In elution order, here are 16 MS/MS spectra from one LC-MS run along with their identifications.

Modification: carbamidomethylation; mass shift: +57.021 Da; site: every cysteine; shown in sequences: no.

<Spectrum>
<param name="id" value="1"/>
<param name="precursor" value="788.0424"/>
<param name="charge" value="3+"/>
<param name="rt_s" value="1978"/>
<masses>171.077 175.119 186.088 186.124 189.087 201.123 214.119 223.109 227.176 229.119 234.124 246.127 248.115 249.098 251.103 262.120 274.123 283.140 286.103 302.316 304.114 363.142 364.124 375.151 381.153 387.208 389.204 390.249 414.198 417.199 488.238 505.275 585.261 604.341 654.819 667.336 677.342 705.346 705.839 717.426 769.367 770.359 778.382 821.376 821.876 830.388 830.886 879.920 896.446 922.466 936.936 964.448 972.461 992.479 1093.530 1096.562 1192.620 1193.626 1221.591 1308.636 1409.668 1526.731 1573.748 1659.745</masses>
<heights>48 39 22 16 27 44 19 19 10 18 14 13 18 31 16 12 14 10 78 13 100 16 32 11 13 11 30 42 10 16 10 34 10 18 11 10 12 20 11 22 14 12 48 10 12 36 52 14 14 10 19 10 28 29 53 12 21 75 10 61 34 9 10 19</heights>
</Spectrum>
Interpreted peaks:
175.119	y1
390.249	y3
505.275	y4
604.341	y5
717.426	y6
992.479	y8
1093.530	y9
1221.591	y10
1308.636	y11
654.819	y11 2+
1409.668	y12
705.346	y12 2+
830.388	y14 2+
879.920	y15 2+
936.936	y16 2+
972.461	y17 2+
189.087	b2
304.114	b3
417.199	b4
488.238	b5
821.376	y14-H2O 2+
821.876	y14-NH3 2+
171.077	b2-H2O
286.103	b3-H2O
389.204	a4
186.088	internal-AN
186.124	internal-NV-CO
201.123	internal-DI-CO
214.119	internal-NV
223.109	internal-SY-CO
229.119	internal-DI
251.103	internal-SY
414.198	internal-DIAN
830.886	y14 2+ isotope
Shortlist: {"STDIANVSYTSQTCDLVDSKR as its M+2 isotope": "99%"}
Explained intensity: 66%
Measured neutral mass: 2361.105 Da (M+2 peak)

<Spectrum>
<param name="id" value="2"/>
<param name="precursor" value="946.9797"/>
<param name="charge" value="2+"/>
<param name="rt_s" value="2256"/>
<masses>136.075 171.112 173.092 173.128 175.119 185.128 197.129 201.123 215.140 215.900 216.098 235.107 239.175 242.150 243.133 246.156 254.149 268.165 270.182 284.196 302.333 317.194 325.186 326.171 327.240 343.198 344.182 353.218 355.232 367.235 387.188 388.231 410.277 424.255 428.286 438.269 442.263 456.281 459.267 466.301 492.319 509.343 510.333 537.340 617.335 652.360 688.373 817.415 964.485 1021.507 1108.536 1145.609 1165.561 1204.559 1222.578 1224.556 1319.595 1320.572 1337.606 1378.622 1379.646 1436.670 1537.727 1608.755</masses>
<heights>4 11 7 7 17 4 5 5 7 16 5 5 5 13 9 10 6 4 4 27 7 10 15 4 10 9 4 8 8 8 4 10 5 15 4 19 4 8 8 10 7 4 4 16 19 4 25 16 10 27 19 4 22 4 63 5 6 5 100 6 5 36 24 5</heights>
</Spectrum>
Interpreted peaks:
175.119	y1
246.156	y2
317.194	y3
388.231	y4
459.267	y5
617.335	y7
688.373	y8
817.415	y9
964.485	y10
1021.507	y11
1108.536	y12
1165.561	y13
1222.578	y14
1337.606	y15
1436.670	y16
1537.727	y17
1608.755	y18
171.112	b2
284.196	b3
355.232	b4
456.281	b5
1204.559	y14-H2O
1319.595	y15-H2O
1320.572	y15-NH3
438.269	b5-H2O
537.340	b6-H2O
652.360	b7-H2O
327.240	a4
428.286	a5
173.092	internal-AT
173.128	internal-TV-CO
185.128	internal-LA
201.123	internal-TV
242.150	internal-GLA
343.198	internal-GLAT
387.188	internal-ATVD
Shortlist: {"LGLATVDGGSGFEAGTAAAAR as its M+1 isotope": "99%"}
Explained intensity: 76%
Measured neutral mass: 1891.945 Da (M+1 peak)

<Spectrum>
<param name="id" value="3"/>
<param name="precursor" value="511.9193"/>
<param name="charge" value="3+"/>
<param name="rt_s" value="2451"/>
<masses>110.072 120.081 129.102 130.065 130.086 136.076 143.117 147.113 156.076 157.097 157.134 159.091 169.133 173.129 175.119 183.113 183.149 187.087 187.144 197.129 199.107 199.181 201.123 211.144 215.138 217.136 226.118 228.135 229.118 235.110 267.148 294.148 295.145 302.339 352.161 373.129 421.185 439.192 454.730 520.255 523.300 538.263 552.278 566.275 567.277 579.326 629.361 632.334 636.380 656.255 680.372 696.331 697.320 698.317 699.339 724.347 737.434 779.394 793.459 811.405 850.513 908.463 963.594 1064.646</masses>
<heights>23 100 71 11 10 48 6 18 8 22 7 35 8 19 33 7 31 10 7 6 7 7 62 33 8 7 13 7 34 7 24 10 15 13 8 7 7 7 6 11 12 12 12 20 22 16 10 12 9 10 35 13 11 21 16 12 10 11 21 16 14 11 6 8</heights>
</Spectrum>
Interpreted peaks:
147.113	y1
294.148	y2
696.331	y6
352.161	b3
439.192	b4
538.263	b5
724.347	b6
129.102	y1-H2O
130.086	y1-NH3
421.185	b4-H2O
520.255	b5-H2O
110.072	Imm-H
159.091	Imm-W
Shortlist: {"HDVSVWLSSIDM(+15.99)K as its M+1 isotope": "90%"}
Explained intensity: 21%
Source protein: GTA-1/SAM domain protein (QR46_0135, A0A132P0J8)
Measured neutral mass: 1532.736 Da (M+1 peak)

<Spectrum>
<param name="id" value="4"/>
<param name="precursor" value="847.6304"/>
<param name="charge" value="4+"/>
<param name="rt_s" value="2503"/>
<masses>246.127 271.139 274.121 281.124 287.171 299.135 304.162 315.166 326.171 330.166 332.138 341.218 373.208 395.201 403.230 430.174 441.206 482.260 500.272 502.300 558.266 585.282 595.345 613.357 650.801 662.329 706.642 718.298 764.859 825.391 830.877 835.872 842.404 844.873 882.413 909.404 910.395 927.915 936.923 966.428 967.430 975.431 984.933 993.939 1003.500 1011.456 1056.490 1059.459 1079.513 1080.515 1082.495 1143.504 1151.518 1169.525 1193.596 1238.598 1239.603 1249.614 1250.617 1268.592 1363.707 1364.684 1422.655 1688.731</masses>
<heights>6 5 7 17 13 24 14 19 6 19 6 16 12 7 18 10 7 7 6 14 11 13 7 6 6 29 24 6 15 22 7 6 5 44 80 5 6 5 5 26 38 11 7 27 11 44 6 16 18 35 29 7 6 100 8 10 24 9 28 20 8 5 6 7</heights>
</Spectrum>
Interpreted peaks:
304.162	y2
403.230	y3
502.300	y4
662.329	y5
825.391	y6
882.413	y7
1011.456	y8
1082.495	y9
1169.525	y10
1268.592	y11
395.201	b4
558.266	b5
718.298	b6
975.431	b8
650.801	b11 2+
764.859	b13 2+
1688.731	b14
844.873	b14 2+
936.923	b16 2+
993.939	b17 2+
1059.459	b18 2+
706.642	b18 3+
1151.518	y10-H2O
835.872	b14-H2O 2+
927.915	b16-H2O 2+
984.933	b17-H2O 2+
1143.504	b20-H2O 2+
246.127	internal-LC-CO
274.121	internal-LC
281.124	internal-PSN-H2O
299.135	internal-PSN
326.171	internal-PID
430.174	internal-PSNM
Shortlist: {"HSGLYCEKPIDDLCPSNMVSAEGYCVVER as its M+2 isotope": "99%"}
Explained intensity: 63%
Measured neutral mass: 3386.492 Da (M+2 peak)

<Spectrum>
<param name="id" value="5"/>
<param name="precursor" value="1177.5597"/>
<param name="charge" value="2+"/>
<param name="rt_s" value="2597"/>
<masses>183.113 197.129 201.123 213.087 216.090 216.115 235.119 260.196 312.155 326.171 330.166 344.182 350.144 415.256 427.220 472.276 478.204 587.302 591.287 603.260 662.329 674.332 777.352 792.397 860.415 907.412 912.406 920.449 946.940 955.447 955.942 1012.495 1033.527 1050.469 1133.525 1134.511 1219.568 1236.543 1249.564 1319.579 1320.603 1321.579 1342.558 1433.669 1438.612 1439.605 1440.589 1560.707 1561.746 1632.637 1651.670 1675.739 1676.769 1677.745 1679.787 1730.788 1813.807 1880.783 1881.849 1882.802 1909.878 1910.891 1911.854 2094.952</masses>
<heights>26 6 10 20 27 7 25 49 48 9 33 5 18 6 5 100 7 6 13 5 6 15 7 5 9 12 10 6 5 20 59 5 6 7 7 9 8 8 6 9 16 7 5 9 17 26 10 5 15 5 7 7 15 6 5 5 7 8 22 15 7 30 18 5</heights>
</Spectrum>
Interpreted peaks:
260.196	y2
472.276	y4
587.302	y5
674.332	y6
860.415	y7
1133.525	y9
1319.579	y11
1675.739	y15
1909.878	y17
955.447	y17 2+
201.123	b2
330.166	b3
792.397	b7
920.449	b9
1033.527	b10
946.940	y17-NH3 2+
183.113	b2-H2O
312.155	b3-H2O
213.087	internal-DP
235.119	internal-PH
326.171	internal-PDI
344.182	internal-TEI
350.144	internal-PHD
478.204	internal-PHDGA
591.287	internal-PHDGAI
955.942	y17 2+ isotope
1910.891	y17 isotope
Shortlist: {"VTEIPHDGAIADCLWSDPDIK as its M+2 isotope": "99%"}
Explained intensity: 60%
Source protein: Serine/threonine-protein phosphatase (QR46_3940, A0A132NPY0)
Measured neutral mass: 2353.105 Da (M+2 peak)

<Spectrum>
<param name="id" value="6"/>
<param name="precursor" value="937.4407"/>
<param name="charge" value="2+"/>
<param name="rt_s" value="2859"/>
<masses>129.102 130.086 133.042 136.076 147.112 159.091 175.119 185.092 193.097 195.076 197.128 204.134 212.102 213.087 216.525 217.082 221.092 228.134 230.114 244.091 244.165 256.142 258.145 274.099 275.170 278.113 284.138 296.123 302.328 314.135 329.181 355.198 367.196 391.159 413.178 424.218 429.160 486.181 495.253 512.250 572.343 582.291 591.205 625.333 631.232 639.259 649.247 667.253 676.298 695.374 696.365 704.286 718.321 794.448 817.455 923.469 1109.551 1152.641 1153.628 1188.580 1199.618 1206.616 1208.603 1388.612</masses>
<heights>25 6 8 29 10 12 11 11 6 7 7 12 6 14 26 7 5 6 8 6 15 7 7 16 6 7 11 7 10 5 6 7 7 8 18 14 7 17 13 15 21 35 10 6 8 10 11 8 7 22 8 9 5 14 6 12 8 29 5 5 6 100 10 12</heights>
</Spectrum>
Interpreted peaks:
147.112	y1
204.134	y2
367.196	y3
424.218	y4
495.253	y5
582.291	y6
695.374	y7
794.448	y8
923.469	y9
1109.551	y10
1206.616	y11
667.253	b6
129.102	y1-H2O
130.086	y1-NH3
213.087	b2-H2O
314.135	b3-H2O
429.160	b4-H2O
486.181	b5-H2O
649.247	b6-H2O
639.259	a6
193.097	internal-GY-CO
217.082	internal-TD
221.092	internal-GY
256.142	internal-PW-CO
278.113	internal-GYG
284.138	internal-PW
329.181	internal-LSAG
413.178	internal-PWE
512.250	internal-PWEV
625.333	internal-PWEVL
136.076	Imm-Y
159.091	Imm-W
Shortlist: {"ETTDGYPWEVLSAGYGK as its M+1 isotope": "99%"}
Explained intensity: 60%
Measured neutral mass: 1872.867 Da (M+1 peak)

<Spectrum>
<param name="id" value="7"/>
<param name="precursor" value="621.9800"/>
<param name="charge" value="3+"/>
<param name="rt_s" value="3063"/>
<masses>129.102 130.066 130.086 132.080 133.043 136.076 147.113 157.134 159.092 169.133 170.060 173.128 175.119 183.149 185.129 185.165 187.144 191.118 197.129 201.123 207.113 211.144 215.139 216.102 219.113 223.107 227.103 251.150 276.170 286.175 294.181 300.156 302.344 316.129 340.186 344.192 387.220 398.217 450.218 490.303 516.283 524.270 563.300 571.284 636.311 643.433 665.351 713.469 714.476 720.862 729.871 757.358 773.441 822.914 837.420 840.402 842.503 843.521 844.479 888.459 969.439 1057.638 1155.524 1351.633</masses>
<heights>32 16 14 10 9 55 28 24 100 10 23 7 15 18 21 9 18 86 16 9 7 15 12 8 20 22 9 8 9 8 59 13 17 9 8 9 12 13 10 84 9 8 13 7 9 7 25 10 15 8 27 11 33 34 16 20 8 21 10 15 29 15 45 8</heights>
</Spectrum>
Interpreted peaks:
147.113	y1
294.181	y2
197.129	y3 2+
490.303	y4
888.459	y7
665.351	y11 2+
729.871	y12 2+
822.914	y13 2+
219.113	b2
129.102	y1-H2O
130.086	y1-NH3
276.170	y2-H2O
720.862	y12-H2O 2+
191.118	a2
300.156	internal-EAV
316.129	internal-WE
159.092	Imm-W
Shortlist: {"AFWEAVRDPWDPVFK as its M+1 isotope": "99%"}
Explained intensity: 45%
Measured neutral mass: 1862.918 Da (M+1 peak)

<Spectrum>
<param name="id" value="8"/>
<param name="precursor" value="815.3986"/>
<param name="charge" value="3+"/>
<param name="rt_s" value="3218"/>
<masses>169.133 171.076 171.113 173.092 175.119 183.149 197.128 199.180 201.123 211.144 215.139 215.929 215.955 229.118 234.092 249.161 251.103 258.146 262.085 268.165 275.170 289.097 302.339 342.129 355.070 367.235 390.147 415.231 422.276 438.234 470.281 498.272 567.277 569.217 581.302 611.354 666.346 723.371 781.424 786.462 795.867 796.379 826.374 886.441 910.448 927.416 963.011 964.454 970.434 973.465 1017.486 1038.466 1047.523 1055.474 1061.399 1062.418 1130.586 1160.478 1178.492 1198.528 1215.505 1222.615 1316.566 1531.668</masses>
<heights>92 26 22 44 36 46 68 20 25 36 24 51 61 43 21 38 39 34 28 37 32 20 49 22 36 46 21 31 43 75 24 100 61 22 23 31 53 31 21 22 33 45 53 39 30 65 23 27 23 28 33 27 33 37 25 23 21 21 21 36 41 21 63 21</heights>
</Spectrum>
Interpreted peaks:
275.170	y2
438.234	y3
567.277	y4
666.346	y5
826.374	y6
927.416	y7
1055.474	y8
1215.505	y9
1316.566	y10
171.113	b2
498.272	b5
258.146	y2-NH3
1038.466	y8-NH3
964.454	y16-NH3 2+
470.281	a5
268.165	internal-PLG
367.235	internal-VPLG
415.231	internal-PLGF
611.354	internal-PVPLGF
Shortlist: {"LGMPVPLGFTITCQTCVEYQK as its M+2 isotope": "99%"}
Explained intensity: 37%
Measured neutral mass: 2443.174 Da (M+2 peak)

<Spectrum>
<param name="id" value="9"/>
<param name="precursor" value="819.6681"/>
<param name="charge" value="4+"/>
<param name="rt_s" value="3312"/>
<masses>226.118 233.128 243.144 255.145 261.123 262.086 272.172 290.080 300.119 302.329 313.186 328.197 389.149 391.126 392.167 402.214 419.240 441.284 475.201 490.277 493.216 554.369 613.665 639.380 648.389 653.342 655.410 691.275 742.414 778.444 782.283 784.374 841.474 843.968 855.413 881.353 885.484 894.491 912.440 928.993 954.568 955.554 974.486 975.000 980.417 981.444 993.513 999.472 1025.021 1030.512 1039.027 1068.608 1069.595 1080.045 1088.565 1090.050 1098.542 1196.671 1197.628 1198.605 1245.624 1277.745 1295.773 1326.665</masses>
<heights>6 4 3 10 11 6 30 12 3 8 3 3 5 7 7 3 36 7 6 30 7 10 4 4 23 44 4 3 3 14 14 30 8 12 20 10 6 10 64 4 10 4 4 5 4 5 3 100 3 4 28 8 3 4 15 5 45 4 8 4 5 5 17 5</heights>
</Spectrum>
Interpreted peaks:
272.172	y2
419.240	y3
490.277	y4
653.342	y5
784.374	y6
855.413	y7
912.440	y8
999.472	y9
1098.542	y10
1197.628	y11
1326.665	y12
328.197	b3
441.284	b4
554.369	b5
655.410	b6
841.474	b8
954.568	b9
1068.608	b10
1295.773	b12
648.389	b12 2+
778.444	b14 2+
843.968	b15 2+
894.491	b16 2+
974.486	b17 2+
1039.027	b18 2+
1088.565	b19 2+
1245.624	b23 2+
255.145	y2-NH3
402.214	y3-NH3
981.444	y9-H2O
1277.745	b12-H2O
639.380	b12-H2O 2+
885.484	b16-H2O 2+
1030.512	b18-NH3 2+
1080.045	b19-NH3 2+
233.128	internal-PY-CO
243.144	internal-NK
261.123	internal-PY
262.086	internal-TC
290.080	internal-CE
313.186	internal-AQI
389.149	internal-CEV
391.126	internal-TCE
392.167	internal-PYM
782.283	internal-PYMTCE
Shortlist: {"KAQILTEGLNKVPYMTCEVVSGAMYAFPR as its M+2 isotope": "99%"}
Explained intensity: 89%
Measured neutral mass: 3274.643 Da (M+2 peak)

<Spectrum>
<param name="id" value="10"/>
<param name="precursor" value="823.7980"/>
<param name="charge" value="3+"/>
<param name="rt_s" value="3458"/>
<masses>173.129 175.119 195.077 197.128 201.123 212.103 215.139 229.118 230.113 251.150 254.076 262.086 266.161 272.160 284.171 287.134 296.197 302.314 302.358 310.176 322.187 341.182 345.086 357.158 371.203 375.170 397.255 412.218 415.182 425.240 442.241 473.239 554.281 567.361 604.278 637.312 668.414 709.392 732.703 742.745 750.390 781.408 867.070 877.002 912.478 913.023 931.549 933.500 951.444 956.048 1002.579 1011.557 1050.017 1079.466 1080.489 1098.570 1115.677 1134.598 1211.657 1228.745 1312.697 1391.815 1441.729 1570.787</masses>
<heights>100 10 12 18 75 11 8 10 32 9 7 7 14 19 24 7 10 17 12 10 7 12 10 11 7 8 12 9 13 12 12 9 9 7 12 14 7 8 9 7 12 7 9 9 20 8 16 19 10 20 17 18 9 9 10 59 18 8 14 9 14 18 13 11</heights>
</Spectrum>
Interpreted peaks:
284.171	y2
397.255	y3
567.361	y5
931.549	y8
1002.579	y9
1115.677	y10
1228.745	y11
1391.815	y12
877.002	y15 2+
956.048	y17 2+
201.123	b2
272.160	b3
266.161	y2-H2O
1011.557	y18-NH3 2+
341.182	b4-H2O
412.218	b5-H2O
173.129	a2
212.103	internal-ASA-H2O
230.113	internal-ASA
287.134	internal-SAQ
322.187	internal-LAH
Shortlist: {"SLASAQSAFTLYILAHQVAVLHK as its M+1 isotope": "98%"}
Explained intensity: 47%
Measured neutral mass: 2468.372 Da (M+1 peak)

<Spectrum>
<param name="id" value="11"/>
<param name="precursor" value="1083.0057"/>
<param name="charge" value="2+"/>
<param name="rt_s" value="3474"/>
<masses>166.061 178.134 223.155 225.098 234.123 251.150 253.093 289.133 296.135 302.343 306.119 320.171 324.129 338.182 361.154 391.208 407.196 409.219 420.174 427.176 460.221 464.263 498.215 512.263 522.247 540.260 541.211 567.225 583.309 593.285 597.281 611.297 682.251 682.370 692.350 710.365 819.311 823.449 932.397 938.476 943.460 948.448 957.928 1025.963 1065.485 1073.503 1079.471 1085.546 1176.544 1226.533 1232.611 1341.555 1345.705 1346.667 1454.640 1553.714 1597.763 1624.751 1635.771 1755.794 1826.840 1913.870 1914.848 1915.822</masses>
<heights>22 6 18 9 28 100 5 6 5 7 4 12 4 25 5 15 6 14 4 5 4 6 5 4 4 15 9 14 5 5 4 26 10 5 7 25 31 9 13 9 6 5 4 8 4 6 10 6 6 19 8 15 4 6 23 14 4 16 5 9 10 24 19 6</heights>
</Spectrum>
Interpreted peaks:
407.196	y3
567.225	y4
682.251	y5
819.311	y6
932.397	y7
1079.471	y8
1226.533	y9
1341.555	y10
1454.640	y11
1553.714	y12
1624.751	y13
1755.794	y14
1826.840	y15
1913.870	y16
1025.963	y17 2+
251.150	b2
338.182	b3
409.219	b4
540.260	b5
611.297	b6
710.365	b7
823.449	b8
938.476	b9
1085.546	b10
1232.611	b11
1345.705	b12
943.460	b16 2+
320.171	b3-H2O
391.208	b4-H2O
522.247	b5-H2O
593.285	b6-H2O
692.350	b7-H2O
223.155	a2
512.263	a5
682.370	a7
1073.503	p-H2O 2+
225.098	internal-HS
253.093	internal-HD
289.133	internal-CK
296.135	internal-HSA
361.154	internal-SAMA
420.174	internal-CKM
427.176	internal-HSAM
Shortlist: {"LHSAMAVLDFFLHDCKME as its M+1 isotope": "99%"}
Explained intensity: 78%
Source protein: ornithine carbamoyltransferase (QR46_4600, A0A132NMX2)
Measured neutral mass: 2163.997 Da (M+1 peak)

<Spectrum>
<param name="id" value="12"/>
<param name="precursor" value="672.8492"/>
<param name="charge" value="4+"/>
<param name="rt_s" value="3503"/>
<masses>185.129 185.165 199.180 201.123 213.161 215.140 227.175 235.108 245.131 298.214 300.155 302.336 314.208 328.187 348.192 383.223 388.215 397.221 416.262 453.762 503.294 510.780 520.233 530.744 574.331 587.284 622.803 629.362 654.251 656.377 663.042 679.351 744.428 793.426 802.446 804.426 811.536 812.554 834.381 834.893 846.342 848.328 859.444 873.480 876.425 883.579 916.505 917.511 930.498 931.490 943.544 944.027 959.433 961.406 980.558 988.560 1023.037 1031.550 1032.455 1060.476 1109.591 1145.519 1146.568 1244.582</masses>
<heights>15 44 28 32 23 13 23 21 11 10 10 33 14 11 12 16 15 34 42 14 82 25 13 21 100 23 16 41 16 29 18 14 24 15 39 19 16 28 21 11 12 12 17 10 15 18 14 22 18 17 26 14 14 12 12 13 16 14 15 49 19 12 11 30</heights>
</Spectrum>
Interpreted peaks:
416.262	y4
503.294	y5
574.331	y6
802.446	y8
873.480	y9
930.498	y10
1031.550	y11
1146.568	y12
213.161	b2
1060.476	b10
530.744	b10 2+
587.284	b11 2+
1244.582	b12
622.803	b12 2+
679.351	b13 2+
656.377	y7-NH3
185.165	a2
185.129	internal-LA
199.180	internal-LL-CO
227.175	internal-LL
298.214	internal-LAL
300.155	internal-LAD
Shortlist: {"LVSKDDTGDELALLADTGAEVASGALR as its M+1 isotope": "99%"}
Explained intensity: 46%
Measured neutral mass: 2687.368 Da (M+1 peak)

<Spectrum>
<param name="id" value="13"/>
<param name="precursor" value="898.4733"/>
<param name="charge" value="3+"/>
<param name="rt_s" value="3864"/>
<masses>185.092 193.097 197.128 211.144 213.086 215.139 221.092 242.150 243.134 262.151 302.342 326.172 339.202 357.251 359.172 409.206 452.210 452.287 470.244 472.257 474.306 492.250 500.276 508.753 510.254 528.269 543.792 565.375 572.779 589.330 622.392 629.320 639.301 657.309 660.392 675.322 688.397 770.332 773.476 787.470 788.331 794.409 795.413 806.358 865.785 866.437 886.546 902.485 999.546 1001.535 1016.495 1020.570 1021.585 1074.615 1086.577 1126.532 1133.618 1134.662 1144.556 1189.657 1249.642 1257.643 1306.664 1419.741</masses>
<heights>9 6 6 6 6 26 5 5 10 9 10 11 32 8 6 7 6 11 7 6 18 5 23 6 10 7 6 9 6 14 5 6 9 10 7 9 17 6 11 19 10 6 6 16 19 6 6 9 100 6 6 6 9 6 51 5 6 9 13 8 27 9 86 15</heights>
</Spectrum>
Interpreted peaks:
262.151	y2
474.306	y4
589.330	y5
688.397	y6
787.470	y7
902.485	y8
999.546	y9
500.276	y9 2+
1086.577	y10
543.792	y10 2+
1249.642	y11
1306.664	y12
1419.741	y13
243.134	b2
675.322	b6
326.172	b3-H2O
528.269	b5-H2O
657.309	b6-H2O
215.139	a2
185.092	internal-SP
193.097	internal-GY-CO
211.144	internal-PL
213.086	internal-PD
221.092	internal-GY
242.150	internal-LQ
339.202	internal-PLQ
452.287	internal-PLQL
565.375	internal-PLQLL
622.392	internal-PLQLLG
Shortlist: {"EITTTEM(+15.99)PLQLLGYSPDVVDLVSR as its M+1 isotope": "85%"}
Explained intensity: 67%
Measured neutral mass: 2692.398 Da (M+1 peak)

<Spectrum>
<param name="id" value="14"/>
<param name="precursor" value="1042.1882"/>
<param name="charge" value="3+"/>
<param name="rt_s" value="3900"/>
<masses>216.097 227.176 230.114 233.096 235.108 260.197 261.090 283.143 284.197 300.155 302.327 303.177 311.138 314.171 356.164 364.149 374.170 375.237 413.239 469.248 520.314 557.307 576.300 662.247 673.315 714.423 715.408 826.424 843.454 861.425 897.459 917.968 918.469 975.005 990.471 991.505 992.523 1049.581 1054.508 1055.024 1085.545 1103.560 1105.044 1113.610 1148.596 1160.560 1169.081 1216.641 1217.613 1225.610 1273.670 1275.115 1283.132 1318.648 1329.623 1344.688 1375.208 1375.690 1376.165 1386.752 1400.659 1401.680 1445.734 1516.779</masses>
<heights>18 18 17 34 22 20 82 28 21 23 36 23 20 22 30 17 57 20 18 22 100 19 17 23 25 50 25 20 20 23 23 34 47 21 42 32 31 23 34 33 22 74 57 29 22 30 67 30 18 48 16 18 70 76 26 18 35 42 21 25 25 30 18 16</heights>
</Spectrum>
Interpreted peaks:
303.177	y2
1113.610	y10
557.307	y10 2+
917.968	y16 2+
1054.508	y18 2+
1105.044	y19 2+
1169.081	y20 2+
1225.610	y21 2+
1283.132	y22 2+
1318.648	y23 2+
1375.208	y24 2+
261.090	b2
374.170	b3
673.315	b6
1160.560	y20-NH3 2+
356.164	b3-H2O
469.248	b4-H2O
1401.680	b25-H2O 2+
233.096	a2
300.155	internal-LAD
413.239	internal-LLAD
918.469	y16 2+ isotope
Shortlist: {"EMLLADIQTCIGCLLYDTNRPGVSVQR as its M+2 isotope": "90%"}
Explained intensity: 44%
Measured neutral mass: 3123.543 Da (M+2 peak)

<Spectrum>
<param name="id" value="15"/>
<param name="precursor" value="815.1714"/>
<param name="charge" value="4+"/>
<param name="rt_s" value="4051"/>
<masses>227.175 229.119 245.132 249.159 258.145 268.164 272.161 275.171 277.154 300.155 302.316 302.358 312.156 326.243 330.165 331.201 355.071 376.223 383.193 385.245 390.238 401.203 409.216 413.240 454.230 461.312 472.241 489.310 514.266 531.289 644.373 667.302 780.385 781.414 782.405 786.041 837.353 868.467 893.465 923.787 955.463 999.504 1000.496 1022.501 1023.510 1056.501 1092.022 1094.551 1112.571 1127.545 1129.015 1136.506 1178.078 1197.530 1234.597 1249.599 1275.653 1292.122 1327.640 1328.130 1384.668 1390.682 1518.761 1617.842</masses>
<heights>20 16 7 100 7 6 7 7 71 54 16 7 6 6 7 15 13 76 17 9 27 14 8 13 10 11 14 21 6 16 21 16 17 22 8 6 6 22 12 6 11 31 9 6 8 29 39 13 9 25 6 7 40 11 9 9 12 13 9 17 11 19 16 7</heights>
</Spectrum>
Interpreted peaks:
275.171	y2
531.289	y4
644.373	y5
868.467	y7
999.504	y8
1275.653	y10
1390.682	y11
1518.761	y12
1617.842	y13
1056.501	y17 2+
1092.022	y18 2+
1127.545	y19 2+
1178.078	y20 2+
1234.597	y21 2+
1292.122	y22 2+
1327.640	y23 2+
376.223	b3
489.310	b4
258.145	y2-NH3
514.266	y4-NH3
461.312	a4
227.175	internal-IL
229.119	internal-DI
245.132	internal-IM
249.159	internal-LY-CO
277.154	internal-LY
300.155	internal-LAD
312.156	internal-DIT-H2O
330.165	internal-DIT
390.238	internal-LYI
401.203	internal-ADIT
413.240	internal-ILAD
Shortlist: {"VLYILADITAASDEYVKDYIMSHLQQQK as its M+2 isotope": "99%"}
Explained intensity: 70%
Measured neutral mass: 3256.656 Da (M+2 peak)

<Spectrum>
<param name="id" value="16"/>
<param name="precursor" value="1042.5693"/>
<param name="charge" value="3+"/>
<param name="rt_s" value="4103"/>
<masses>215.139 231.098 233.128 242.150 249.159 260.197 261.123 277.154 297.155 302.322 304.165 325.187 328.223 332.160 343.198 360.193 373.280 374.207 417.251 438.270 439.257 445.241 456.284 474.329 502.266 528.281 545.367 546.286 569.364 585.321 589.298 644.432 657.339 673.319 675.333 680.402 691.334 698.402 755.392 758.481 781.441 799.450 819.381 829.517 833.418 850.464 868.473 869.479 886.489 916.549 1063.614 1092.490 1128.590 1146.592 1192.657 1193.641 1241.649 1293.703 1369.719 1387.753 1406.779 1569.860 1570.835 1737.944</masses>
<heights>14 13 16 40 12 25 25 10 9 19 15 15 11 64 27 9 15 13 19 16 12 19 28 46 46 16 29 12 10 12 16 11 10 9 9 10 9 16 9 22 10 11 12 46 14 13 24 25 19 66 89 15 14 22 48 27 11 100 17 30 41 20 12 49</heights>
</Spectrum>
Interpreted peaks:
260.197	y2
373.280	y3
474.329	y4
545.367	y5
644.432	y6
758.481	y7
829.517	y8
916.549	y9
1063.614	y10
1192.657	y11
1293.703	y12
1406.779	y13
1569.860	y14
1737.944	y16
869.479	y16 2+
242.150	b2
343.198	b3
456.284	b4
569.364	b5
698.402	b6
799.450	b7
886.489	b8
1146.592	b10
1387.753	b12
325.187	b3-H2O
438.270	b4-H2O
439.257	b4-NH3
680.402	b6-H2O
781.441	b7-H2O
868.473	b8-H2O
1128.590	b10-H2O
1369.719	b12-H2O
215.139	internal-TL
231.098	internal-ET
233.128	internal-PY-CO
249.159	internal-YL-CO
261.123	internal-PY
277.154	internal-YL
297.155	internal-QPA
328.223	internal-TLL
332.160	internal-PAY
374.207	internal-PYL
502.266	internal-PYLQ
675.333	internal-PAYITE
Shortlist: {"IQTLLETSPYLQPAYITEFSANVATLLK as its M+1 isotope": "99%"}
Explained intensity: 81%
Measured neutral mass: 3124.686 Da (M+1 peak)

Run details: Sample source (organism): Giardia duodenalis assemblage B. Recorded for this sample: strain: WBC6; material: trophozoites; genotype: wild type (untransfected); medium: modified TYI-S-33. The peptides come from proteins digested with trypsin. Tandem mass spectra were obtained on Q Exactive HF by means of HCD fragmentation.